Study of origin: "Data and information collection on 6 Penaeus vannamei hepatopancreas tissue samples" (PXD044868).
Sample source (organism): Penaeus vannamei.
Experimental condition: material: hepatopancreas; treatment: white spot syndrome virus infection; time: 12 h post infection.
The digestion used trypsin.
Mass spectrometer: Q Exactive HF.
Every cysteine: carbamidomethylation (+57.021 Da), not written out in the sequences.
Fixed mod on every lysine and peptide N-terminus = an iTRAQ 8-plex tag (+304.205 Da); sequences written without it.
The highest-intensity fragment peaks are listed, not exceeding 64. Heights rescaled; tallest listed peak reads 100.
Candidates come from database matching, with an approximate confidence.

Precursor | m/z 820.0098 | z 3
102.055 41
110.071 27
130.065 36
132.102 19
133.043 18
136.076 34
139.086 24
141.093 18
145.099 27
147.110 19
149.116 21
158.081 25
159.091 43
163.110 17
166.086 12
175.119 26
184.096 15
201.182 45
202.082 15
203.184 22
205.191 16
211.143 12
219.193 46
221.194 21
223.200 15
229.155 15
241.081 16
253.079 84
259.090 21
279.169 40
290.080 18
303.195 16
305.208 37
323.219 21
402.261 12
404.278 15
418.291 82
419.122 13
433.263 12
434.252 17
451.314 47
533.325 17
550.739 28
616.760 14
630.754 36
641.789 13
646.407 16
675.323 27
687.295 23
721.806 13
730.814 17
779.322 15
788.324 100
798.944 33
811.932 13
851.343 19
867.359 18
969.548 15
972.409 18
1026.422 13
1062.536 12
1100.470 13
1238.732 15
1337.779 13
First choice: Q(-nh3)SGDCHQCLSDWCEEFL
Confidence: 30%
Could also be: QSGDCHQ(-nh3)CLSDWCEEFL, 10%
Observed mass: 2457.008 Da
Annotation for the first candidate: 102.055 -> imm. E | 110.071 -> imm. H | 132.102 -> y1 | 133.043 -> imm. C(cam) | 159.091 -> imm. W | 279.169 -> y2 | 419.122 -> int(CEE) | 550.739 -> b7(2+) | 630.754 -> b8(2+) | 675.323 -> b4 | 687.295 -> b9(2+) | 721.806 -> b10-18(2+) | 730.814 -> b10(2+) | 779.322 -> b11-18(2+) | 788.324 -> b11(2+) | 972.409 -> b6 | 1100.470 -> b7